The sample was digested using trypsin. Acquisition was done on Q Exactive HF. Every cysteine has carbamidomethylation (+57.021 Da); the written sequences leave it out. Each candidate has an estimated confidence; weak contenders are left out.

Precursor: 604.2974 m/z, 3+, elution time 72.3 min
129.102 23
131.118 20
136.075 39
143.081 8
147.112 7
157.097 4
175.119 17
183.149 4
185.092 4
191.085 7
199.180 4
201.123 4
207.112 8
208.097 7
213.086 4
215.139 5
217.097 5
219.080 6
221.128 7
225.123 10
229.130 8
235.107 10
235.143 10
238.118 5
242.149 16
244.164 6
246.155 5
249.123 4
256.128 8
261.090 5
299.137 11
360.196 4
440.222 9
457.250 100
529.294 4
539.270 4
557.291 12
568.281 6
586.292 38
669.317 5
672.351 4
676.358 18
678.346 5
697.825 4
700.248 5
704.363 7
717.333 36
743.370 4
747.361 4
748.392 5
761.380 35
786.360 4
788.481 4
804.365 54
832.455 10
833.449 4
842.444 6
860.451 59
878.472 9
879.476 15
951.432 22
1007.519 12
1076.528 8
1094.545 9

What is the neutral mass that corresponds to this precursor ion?
M = (m/z − 1.00728) × 3 = 1809.870 Da.

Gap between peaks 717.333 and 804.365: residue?
The gap equals 87.032 and corresponds to serine (S), which has a residue mass of 87.032.

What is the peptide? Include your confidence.
KGEEIFGVFSMEPNAR (almost certain)

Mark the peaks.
{"y1 +R": 175.12, "y2 +A": 246.16, "y3 +N": 360.20, "y4 +P": 457.25, "y4++": 229.13, "y5 +E": 586.29, "y6 +M": 717.33, "y7 +S": 804.37, "y8 +F": 951.43, "b5": 557.29, "b6 +F": 704.36, "b7 +G": 761.38, "b8 +V": 860.45, "b9 +F": 1007.52, "b10 +S": 1094.55, "y4-NH3": 440.22, "y5-H2O": 568.28, "y7-H2O": 786.36, "b7-H2O": 743.37, "b8-H2O": 842.44, "b10-H2O": 1076.53, "b10-NH3++": 539.27, "a5": 529.29, "a8": 832.46, "int. GV-CO": 129.10, "int. GV": 157.10, "int. SM-CO": 191.09, "int. FS-CO": 207.11, "int. FS-H2O": 217.10, "int. SM": 219.08, "int. FS": 235.11, "int. ME": 261.09}

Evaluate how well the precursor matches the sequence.
Error in ppm: -0.9 (calculated m/z 604.2979).